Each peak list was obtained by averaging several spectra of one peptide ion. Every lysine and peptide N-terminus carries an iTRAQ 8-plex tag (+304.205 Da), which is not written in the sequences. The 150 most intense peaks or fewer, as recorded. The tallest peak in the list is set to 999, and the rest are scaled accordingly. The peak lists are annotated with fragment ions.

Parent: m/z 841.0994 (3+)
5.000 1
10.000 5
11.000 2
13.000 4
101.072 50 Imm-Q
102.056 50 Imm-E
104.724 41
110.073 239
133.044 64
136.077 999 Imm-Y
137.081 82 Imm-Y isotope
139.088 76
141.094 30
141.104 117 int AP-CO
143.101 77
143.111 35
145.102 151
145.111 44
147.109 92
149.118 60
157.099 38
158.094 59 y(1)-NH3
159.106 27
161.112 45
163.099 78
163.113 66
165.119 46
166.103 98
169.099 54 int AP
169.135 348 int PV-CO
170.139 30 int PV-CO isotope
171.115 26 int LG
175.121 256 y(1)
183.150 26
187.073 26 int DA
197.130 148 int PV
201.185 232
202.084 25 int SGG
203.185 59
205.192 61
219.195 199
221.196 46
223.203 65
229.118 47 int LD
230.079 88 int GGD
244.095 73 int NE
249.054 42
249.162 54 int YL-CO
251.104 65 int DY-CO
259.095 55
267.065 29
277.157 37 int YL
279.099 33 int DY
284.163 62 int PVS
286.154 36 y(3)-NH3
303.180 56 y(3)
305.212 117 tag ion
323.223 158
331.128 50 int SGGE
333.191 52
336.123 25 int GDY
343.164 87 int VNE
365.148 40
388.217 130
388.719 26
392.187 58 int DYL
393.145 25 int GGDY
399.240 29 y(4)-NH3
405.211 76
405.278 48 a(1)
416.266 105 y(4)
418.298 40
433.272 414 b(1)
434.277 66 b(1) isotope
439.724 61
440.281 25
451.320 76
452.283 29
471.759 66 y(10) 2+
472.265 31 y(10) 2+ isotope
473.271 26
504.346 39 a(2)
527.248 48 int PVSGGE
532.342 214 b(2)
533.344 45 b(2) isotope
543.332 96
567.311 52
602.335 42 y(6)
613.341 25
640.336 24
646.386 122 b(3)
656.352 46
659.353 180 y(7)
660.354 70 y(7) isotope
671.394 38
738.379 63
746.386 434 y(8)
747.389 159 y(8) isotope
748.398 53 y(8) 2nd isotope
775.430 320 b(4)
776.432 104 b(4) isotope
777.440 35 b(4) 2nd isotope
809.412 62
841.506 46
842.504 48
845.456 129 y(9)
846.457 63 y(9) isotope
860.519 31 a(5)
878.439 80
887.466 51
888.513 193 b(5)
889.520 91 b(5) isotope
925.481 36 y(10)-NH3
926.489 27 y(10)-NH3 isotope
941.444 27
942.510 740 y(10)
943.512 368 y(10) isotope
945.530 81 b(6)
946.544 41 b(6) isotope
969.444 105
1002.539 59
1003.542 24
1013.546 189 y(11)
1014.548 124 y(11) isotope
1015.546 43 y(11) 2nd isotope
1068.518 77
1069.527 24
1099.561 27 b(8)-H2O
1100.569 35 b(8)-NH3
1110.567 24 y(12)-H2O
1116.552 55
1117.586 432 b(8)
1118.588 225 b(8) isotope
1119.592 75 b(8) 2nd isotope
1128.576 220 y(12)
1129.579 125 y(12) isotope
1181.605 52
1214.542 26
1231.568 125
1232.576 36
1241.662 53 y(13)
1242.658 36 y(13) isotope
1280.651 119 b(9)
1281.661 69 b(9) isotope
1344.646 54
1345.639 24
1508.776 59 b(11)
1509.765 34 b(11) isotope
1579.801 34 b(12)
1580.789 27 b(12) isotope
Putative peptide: QVNELGGDYLDAPVSGGEIGAR, very strong, 99%
Elemental formula: C101[13C]7H173N30[15N]O38
Theoretical neutral mass: 2520.2763 Da
Species: Escherichia coli

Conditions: Organism: Escherichia coli. The fragmentation method was HCD.